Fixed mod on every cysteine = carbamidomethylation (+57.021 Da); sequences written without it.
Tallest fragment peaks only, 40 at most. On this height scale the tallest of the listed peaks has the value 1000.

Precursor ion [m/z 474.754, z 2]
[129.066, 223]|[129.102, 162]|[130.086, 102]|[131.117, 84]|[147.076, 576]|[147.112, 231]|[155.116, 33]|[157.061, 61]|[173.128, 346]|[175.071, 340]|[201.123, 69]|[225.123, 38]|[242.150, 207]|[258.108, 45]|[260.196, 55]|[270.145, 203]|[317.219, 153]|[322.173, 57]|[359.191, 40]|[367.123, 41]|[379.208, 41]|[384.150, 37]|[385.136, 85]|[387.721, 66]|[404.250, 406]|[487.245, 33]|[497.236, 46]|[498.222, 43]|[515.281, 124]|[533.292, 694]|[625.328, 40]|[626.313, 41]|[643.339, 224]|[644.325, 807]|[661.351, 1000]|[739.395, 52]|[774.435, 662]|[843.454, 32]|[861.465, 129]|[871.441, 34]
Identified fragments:
147.112: y1 +K
260.196: y2 +L
317.219: y3 +G
404.250: y4 +S
533.292: y5 +E
661.351: y6 +Q
774.435: y7 +L
387.721: y7 2+
861.465: y8 +S
175.071: b2 +SS
129.102: y1-H2O
130.086: y1-NH3
515.281: y5-H2O
643.339: y6-H2O
644.325: y6-NH3
322.173: y6-H2O 2+
379.208: y7-NH3 2+
843.454: y8-H2O
157.061: b2-H2O
270.145: b3-H2O
147.076: a2
173.128: internal SL-CO
201.123: internal SL
242.150: internal LQ
258.108: internal QE
Candidate: SSLQESGLK
Confidence in the match: almost certain
Mods: none
Elemental formula: C39H69N11O16
Explained intensity: 89%
Cleavages seen: 8 of 8
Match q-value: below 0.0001
From protein: Filamin-A (FLNA, P21333)
Residues: 2338-2346
Organism: Homo sapiens
Precursor neutral mass: 947.493 Da
Stretches of unproven order: none

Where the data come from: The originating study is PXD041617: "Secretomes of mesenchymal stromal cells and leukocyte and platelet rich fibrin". Source organism: Homo sapiens. The sample: material: L-PRF conditioned medium; extract: conditioned medium, 3 kDa ultrafiltration. Enzyme used for proteolysis: trypsin. The peptide ions were fragmented by HCD; the mass spectrometer was LTQ Orbitrap Elite.